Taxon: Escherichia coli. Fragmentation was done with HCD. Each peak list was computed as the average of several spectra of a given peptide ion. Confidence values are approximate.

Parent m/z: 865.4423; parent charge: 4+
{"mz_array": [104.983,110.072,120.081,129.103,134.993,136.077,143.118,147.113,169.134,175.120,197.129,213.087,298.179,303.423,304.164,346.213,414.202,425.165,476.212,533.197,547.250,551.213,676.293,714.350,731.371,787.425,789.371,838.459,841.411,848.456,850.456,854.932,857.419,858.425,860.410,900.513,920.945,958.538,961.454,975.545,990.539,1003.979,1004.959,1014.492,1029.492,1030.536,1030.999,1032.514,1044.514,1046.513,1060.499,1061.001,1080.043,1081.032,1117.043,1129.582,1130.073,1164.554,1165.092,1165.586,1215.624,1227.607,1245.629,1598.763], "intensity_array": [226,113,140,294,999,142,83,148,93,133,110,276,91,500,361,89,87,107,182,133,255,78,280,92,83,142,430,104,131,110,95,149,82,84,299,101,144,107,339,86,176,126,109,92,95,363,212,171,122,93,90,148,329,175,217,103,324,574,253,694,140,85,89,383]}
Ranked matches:
  SKVFIC(cam)AAIPDEQAIKEEGAVAVATAIEAGDER, 90%
Formula: C149H244N40O52S
Monoisotopic mass: 3457.7399 Da
Matched intensity: 23%
Order not shown by the fragments: S1-I9, P10-V23, G30-D31
Explained peaks:
  789.37 y7
  304.16 y2
  961.45 y9
  860.41 y8
  676.29 y6
  547.25 y5
  476.21 y4
  990.54 b9
  1032.51 y10
  120.08 imm F
  175.12 y1
  1014.49 y10-H2O
  298.18 b3-NH3